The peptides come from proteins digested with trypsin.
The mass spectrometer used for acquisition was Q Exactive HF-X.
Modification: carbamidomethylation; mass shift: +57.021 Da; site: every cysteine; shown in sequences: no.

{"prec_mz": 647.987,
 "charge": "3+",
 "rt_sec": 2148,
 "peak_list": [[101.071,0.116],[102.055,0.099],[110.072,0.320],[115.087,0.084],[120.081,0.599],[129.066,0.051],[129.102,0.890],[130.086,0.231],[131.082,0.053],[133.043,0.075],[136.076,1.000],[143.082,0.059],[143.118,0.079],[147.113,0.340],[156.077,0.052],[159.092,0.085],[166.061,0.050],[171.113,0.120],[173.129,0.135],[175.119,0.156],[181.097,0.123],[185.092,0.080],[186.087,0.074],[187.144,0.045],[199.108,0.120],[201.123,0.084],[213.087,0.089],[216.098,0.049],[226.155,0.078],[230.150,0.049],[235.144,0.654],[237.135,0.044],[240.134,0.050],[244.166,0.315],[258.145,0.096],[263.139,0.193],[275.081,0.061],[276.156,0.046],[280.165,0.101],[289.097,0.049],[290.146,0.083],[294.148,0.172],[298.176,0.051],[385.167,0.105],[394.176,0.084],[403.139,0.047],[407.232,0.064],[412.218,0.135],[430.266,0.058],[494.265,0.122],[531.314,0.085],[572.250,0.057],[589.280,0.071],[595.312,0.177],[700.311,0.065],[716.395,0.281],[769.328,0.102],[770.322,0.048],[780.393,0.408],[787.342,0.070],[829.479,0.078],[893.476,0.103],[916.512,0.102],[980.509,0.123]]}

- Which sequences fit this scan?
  {"VYPTVNCQSLGQTSLM[Oxidation]K": "secure"}

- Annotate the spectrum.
  101.071 -> immonium Q | 129.102 -> y1-H2O | 130.086 -> y1-NH3 | 133.043 -> immonium C(cam) | 136.076 -> immonium Y | 147.113 -> y1 | 230.150 -> y2-CH4SO | 235.144 -> a2 | 240.134 -> int. SLG-H2O | 258.145 -> int. SLG | 263.139 -> b2 | 280.165 -> int. PTV-H2O | 294.148 -> y2 | 298.176 -> int. PTV | 403.139 -> int. NCQ | 407.232 -> y3 | 412.218 -> int. PTVN | 430.266 -> y4-CH4SO | 494.265 -> y4 | 531.314 -> y5-CH4SO | 572.250 -> int. PTVNC | 595.312 -> y5 | 700.311 -> int. PTVNCQ | 716.395 -> y7-CH4SO | 780.393 -> y7 | 829.479 -> y8-CH4SO | 893.476 -> y8 | 916.512 -> y9-CH4SO | 980.509 -> y9

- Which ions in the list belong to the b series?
  b2.